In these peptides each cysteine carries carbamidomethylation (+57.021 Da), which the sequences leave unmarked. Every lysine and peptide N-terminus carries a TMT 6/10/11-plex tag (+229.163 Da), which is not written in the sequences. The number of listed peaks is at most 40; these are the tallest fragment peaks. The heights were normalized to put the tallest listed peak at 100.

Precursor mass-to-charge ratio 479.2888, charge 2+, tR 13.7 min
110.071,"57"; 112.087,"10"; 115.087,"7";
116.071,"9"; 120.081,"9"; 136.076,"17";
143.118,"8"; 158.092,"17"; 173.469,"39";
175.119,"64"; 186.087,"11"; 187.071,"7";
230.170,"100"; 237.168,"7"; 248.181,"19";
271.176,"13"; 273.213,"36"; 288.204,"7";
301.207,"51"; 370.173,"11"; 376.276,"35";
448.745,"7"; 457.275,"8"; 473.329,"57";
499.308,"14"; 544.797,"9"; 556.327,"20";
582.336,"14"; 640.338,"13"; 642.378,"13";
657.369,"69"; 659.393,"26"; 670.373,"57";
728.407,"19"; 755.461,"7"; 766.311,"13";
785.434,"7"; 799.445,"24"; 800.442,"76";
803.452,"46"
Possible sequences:
- APTGNLR [0.98]
Molecular formula: C38[13C]4H73N12[15N]O12
Monoisotopic mass: 956.5606 Da
Bonds covered: 5 of 6
Protein's organism: Chaetomium thermophilum
Matched peaks: whole tag = 230.170 | y6 = 657.369 | y1 = 175.119 | b5 = 670.373 | b1 = 301.207 | a1 = 273.213 | b4 = 556.327 | y1-NH3 = 158.092 | b3 = 499.308 | y2-NH3 = 271.176 | a5 = 642.378 | y6-NH3 = 640.338 | internal PTGN = 370.173 | immonium R-NH3 = 112.087 | y2 = 288.204

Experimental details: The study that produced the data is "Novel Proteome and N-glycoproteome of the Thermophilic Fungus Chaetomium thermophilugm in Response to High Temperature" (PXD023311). The sample comes from Thermochaetoides thermophila. Recorded for this sample: strain: CGMCC 3.17990; material: mycelium; medium: CCM medium; time: 3 days growth; temperature: 30, 50 and 55 °C mixed in one TMT set; fraction: 3. The protease used was trypsin. Fragment spectra were generated by HCD and measured on Q Exactive Plus.